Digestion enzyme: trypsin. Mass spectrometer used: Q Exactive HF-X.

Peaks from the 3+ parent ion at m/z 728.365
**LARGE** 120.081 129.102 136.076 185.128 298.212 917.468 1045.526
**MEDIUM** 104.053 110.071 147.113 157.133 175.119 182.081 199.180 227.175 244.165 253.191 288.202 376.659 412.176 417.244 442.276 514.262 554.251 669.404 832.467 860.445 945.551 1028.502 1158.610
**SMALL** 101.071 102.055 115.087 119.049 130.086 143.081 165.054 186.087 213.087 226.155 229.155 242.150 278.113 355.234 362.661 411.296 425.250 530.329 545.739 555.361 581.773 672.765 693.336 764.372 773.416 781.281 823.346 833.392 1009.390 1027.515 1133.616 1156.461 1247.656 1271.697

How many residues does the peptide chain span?
Residue count: 19.

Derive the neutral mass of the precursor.
2182.073 Da = 3 × (m/z − 1.00728).

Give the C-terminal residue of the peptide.
R = arginine.

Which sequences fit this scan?
NSHEFHAINGMIYNLPGLR
Confidence: 99%

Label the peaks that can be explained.
102.055 imm E
104.053 imm M
110.071 imm H
120.081 imm F
136.076 imm Y
175.119 y1
288.202 y2
376.659 b6++
412.176 b7++
425.250 y4-NH3
442.276 y4
545.739 b10-NH3++
554.251 b10++
555.361 y5
669.404 y6
823.346 b7
832.467 y7
945.551 y8
1133.616 y10
1247.656 y11